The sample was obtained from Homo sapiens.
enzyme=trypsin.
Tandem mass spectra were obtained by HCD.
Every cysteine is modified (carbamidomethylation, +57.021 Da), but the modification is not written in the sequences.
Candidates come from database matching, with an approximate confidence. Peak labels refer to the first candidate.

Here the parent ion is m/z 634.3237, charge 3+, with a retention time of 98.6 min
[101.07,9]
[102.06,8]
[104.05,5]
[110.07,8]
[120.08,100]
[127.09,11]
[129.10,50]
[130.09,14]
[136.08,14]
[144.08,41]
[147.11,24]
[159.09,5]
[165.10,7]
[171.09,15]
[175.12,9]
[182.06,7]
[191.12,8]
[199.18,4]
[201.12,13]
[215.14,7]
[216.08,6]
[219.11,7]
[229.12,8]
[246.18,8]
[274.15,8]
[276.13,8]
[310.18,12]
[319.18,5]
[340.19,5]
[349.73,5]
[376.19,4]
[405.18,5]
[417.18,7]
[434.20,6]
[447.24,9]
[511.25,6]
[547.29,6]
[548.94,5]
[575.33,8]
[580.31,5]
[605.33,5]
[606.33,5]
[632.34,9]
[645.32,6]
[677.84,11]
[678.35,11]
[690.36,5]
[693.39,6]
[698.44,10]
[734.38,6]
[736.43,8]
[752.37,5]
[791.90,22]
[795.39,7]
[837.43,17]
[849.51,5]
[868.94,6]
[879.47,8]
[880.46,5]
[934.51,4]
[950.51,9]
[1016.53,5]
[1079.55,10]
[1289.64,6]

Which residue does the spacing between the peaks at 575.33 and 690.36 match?
For a gap of 115.03, the match is aspartate (D), with residue mass 115.03.

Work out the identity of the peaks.
147.11 y1 +K, 310.18 y2 +Y, 447.24 y3 +H, 575.33 y4 +K, 690.36 y5 +D, 837.43 y6 +F, 950.51 y7 +I, 1079.55 y8 +E, 677.84 y10(2+) +FQ, 734.38 y11(2+) +I, 791.90 y12(2+) +D, 319.18 b2 +(carb)-FK, 434.20 b3 +D, 547.29 b4 +I, 129.10 y1-H2O, 130.09 y1-NH3, 417.18 b3-NH3, 201.12 internal DI-CO, 229.12 internal DI, 276.13 internal FQ, 376.19 internal DIF, 405.18 internal FQE, 101.07 Q immonium, 102.06 E immonium, 110.07 H immonium, 120.08 F immonium, 136.08 Y immonium, 678.35 y10(2+)+i

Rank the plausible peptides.
* (carb)-FKDIFQEIFDKHYK (prob. 0.99)

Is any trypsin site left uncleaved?
Cleavage was missed after K2 and K11, for a total of 2.

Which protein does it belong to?
Isocitrate dehydrogenase [NADP], mitochondrial (IDH2, P48735), residues 262 to 275.